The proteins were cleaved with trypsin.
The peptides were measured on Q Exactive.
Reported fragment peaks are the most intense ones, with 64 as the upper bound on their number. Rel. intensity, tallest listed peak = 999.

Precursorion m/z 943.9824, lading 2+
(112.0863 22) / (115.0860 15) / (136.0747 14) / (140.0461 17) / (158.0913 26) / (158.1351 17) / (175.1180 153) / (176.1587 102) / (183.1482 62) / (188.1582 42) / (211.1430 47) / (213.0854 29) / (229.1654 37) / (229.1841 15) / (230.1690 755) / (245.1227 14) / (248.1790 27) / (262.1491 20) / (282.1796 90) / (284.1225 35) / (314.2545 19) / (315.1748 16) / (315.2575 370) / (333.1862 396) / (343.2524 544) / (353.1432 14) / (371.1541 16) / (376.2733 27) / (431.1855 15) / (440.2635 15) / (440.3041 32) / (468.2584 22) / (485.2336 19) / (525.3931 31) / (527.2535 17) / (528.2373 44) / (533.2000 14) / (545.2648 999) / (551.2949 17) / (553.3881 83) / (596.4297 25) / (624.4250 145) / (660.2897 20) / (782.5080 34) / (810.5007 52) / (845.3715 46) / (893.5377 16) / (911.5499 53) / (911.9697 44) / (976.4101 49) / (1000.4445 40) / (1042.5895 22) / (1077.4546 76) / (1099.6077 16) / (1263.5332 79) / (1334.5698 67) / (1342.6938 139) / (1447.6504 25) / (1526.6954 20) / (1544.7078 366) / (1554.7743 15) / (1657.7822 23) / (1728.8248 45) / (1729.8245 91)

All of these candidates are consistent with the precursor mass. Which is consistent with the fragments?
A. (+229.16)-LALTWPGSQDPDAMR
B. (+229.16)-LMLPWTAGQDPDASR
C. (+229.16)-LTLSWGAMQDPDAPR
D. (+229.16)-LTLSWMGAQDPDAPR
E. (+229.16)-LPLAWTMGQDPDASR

E: (+229.16)-LPLAWTMGQDPDASR. Matched fragment ions of the b and y series: 5 for A, 12 for B, 4 for C, 3 for D and 22 for E.

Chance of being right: 0.99
Identified fragments:
112.0863,imm. R-NH3
158.0913,y(1)-NH3+
175.1180,y(1)+
183.1482,internal-PL-CO
211.1430,internal-PL
213.0854,internal-DP
230.1690,intact tag
245.1227,y(2)-NH3+
262.1491,y(2)+
282.1796,internal-PLA
284.1225,internal-PDA
315.1748,y(3)-H2O+
315.2575,a(1)+
333.1862,y(3)+
343.2524,b(1)+
371.1541,internal-PDAS
431.1855,y(4)-NH3+
440.3041,b(2)+
468.2584,internal-PLAW
525.3931,a(3)+
527.2535,y(5)-H2O+
528.2373,y(5)-NH3+
545.2648,y(5)+
553.3881,b(3)+
596.4297,a(4)+
624.4250,b(4)+
660.2897,y(6)+
782.5080,a(5)+
810.5007,b(5)+
845.3715,y(8)+
893.5377,b(6)-H2O+
911.5499,b(6)+
976.4101,y(9)+
1042.5895,b(7)+
1077.4546,y(10)+
1099.6077,b(8)+
1263.5332,y(11)+
1334.5698,y(12)+
1342.6938,b(10)+
1447.6504,y(13)+
1526.6954,y(14)-H2O+
1544.7078,y(14)+
1554.7743,b(12)+